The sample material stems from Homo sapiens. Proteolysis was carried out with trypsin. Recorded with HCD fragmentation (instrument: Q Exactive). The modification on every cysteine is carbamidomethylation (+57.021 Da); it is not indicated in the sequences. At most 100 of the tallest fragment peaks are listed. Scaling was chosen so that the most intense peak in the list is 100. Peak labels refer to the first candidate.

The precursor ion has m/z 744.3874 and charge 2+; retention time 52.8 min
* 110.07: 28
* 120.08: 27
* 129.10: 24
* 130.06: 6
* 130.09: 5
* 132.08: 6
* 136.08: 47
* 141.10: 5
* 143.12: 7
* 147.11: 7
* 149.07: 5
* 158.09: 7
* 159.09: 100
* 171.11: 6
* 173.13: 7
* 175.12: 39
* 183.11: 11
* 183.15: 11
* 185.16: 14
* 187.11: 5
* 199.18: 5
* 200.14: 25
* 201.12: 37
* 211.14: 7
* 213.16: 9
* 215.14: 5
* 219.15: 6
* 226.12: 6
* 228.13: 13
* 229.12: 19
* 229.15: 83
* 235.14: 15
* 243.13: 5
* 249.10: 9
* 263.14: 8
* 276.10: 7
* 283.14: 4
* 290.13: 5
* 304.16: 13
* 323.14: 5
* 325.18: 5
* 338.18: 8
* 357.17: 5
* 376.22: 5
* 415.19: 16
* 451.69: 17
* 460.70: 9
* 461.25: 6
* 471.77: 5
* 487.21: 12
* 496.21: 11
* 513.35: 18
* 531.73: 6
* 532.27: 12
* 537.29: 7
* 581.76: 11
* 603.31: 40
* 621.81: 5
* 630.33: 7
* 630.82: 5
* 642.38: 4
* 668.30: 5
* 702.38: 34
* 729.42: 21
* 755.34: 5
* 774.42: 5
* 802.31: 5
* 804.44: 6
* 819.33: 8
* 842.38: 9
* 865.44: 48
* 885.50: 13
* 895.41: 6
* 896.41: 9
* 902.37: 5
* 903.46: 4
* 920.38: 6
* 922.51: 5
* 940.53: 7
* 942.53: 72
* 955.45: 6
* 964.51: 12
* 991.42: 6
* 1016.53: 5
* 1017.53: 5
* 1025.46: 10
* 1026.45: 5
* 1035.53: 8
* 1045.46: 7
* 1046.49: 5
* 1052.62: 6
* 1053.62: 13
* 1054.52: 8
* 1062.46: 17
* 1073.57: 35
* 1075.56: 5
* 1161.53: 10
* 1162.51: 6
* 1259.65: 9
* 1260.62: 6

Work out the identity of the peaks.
[(175.12, "y(1)+"), (513.35, "y(4)+"), (642.38, "y(5)+"), (729.42, "y(6)+"), (885.50, "y(8)+"), (942.53, "y(9)+"), (471.77, "y(9)++"), (1073.57, "y(10)+"), (537.29, "y(10)++"), (1259.65, "y(11)+"), (630.33, "y(11)++"), (229.12, "b(2)+"), (415.19, "b(3)+"), (158.09, "y(1)-NH3+"), (621.81, "y(11)-NH3++"), (201.12, "a(2)+"), (159.09, "imm(W)")]

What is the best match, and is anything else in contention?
{"DIWMGGVSEPLKR": "near certain, 99%"}

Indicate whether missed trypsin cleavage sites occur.
1, C-terminal to K12.